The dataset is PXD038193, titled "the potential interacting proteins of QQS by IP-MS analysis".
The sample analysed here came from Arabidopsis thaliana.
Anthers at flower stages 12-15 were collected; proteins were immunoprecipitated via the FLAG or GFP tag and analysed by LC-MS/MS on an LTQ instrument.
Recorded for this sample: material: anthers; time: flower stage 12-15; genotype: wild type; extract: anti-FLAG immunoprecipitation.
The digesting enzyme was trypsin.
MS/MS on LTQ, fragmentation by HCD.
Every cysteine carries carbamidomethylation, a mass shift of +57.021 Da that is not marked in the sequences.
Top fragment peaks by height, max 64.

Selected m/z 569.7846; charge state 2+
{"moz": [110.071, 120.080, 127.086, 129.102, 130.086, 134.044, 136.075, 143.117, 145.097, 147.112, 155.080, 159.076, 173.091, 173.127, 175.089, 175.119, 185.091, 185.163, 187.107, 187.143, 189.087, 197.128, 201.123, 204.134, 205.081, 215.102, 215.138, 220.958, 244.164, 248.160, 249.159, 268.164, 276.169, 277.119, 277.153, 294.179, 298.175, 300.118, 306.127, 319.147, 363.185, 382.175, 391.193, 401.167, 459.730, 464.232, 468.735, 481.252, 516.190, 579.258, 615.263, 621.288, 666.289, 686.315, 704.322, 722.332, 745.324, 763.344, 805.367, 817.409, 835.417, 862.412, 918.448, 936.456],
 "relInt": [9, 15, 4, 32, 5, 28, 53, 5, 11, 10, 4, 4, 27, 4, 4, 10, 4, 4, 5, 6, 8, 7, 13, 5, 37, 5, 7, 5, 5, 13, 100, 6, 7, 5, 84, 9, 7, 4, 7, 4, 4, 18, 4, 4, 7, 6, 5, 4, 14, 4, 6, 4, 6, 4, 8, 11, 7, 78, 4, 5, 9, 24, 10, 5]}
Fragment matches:
147.112,y1
248.160,y2
363.185,y3
464.232,y4
579.258,y5
666.289,y6
763.344,y7
382.175,y7^2
862.412,y8
277.153,b2
129.102,y1-H2O
130.086,y1-NH3
249.159,a2
185.091,int PS
197.128,int VP
300.118,int PSD
401.167,int PSDT
516.190,int PSDTD
136.075,Imm-Y
Match: YIVPSDTDTK
Reliability: 99%
Lower-ranked matches: none found
Modified residues: none; Formula: C50H79N11O19; Precursor mass error: -0.6 ppm; Matched intensity: 57%; Backbone bonds with an ion: 8 of 9; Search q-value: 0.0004; Organism: Arabidopsis thaliana